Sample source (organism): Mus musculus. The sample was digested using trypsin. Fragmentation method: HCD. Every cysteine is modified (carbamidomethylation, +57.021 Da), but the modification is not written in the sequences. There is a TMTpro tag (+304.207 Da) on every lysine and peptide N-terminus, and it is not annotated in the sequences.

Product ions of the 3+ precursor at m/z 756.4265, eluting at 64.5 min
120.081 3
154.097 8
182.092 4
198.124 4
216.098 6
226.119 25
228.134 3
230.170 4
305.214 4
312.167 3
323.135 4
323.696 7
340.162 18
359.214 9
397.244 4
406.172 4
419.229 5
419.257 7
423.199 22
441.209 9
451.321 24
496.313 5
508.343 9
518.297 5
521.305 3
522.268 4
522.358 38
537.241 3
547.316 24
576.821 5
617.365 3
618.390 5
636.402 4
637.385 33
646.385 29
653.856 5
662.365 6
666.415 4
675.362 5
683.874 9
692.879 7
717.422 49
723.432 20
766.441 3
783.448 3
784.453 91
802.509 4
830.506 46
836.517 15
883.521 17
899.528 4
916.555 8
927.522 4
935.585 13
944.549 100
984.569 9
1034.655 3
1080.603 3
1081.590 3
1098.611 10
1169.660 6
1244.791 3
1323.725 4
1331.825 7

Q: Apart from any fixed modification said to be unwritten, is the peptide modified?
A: No, none to report.

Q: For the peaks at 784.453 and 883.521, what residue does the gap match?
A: Peak-to-peak difference 99.068; matches valine (V), residue mass 99.068.

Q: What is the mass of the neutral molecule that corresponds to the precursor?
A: The neutral mass is 2266.258 Da, from (m/z − 1.00728) × 3.

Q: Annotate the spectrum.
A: 120.081 F immonium; 198.124 int PQ-CO; 216.098 int NT; 226.119 int PQ; 228.134 int QV; 305.214 cleaved tag; 340.162 int NPQ; 419.257 b1; 441.209 int PQNT; 451.321 y1; 522.358 y2; 547.316 b2; 618.390 a3; 637.385 y3; 646.385 b3; 653.856 y9-NH3²⁺; 662.365 y9²⁺; 717.422 b4; 766.441 y4-H2O; 784.453 y4; 802.509 a5; 830.506 b5; 883.521 y5; 916.555 a6; 927.522 b6-NH3; 944.549 b6; 984.569 y6; 1080.603 y7-H2O; 1081.590 y7-NH3; 1098.611 y7; 1169.660 b8; 1323.725 y9

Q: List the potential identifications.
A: NQVALNPQNTVFDAK [firm]

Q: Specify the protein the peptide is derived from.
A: Heat shock 70 kDa protein 1A (Hspa1a, Q61696), residues 57 to 71; it is shared, with other genes numbering 3.